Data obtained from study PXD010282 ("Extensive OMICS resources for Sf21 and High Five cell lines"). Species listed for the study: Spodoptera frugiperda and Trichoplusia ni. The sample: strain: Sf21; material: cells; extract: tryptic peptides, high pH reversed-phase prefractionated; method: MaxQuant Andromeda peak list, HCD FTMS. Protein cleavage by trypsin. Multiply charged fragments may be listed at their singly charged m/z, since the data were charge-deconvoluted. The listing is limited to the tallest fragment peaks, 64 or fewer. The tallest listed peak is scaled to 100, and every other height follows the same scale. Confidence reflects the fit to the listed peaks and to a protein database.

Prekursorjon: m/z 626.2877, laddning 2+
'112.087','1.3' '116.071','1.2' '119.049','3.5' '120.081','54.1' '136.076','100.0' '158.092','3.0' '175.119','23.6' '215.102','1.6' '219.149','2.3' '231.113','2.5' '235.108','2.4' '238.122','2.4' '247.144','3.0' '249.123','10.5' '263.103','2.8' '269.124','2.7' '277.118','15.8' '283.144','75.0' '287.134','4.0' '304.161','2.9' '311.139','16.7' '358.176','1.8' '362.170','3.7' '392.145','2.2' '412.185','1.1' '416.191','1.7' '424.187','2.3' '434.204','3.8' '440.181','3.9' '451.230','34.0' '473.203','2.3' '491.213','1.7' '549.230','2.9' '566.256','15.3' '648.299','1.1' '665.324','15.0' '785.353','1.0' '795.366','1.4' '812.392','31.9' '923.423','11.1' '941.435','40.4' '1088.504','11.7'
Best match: YFEFVDFER, high
Mods: none
Calculated monoisotopic mass: 1250.5608 Da
Share of listed intensity explained: 96%
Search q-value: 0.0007
Peak labels:
112.087: R-NH3 immonium
120.081: F immonium
136.076: Y immonium
158.092: y1-NH3
175.119: y1
215.102: int VD
219.149: int FV-CO
235.108: int DF-CO
247.144: int FV
249.123: int FE-CO
263.103: int DF
277.118: int FE
283.144: a2
287.134: y2-NH3
304.161: y2
311.139: b2
362.170: int FVD
392.145: int DFE
412.185: a3
424.187: int FEF
434.204: y3-NH3
440.181: b3
451.230: y3
491.213: int EFVD
549.230: y4-NH3
566.256: y4
648.299: y5-NH3
665.324: y5
795.366: y6-NH3
812.392: y6
923.423: y7-H2O
941.435: y7
1088.504: y8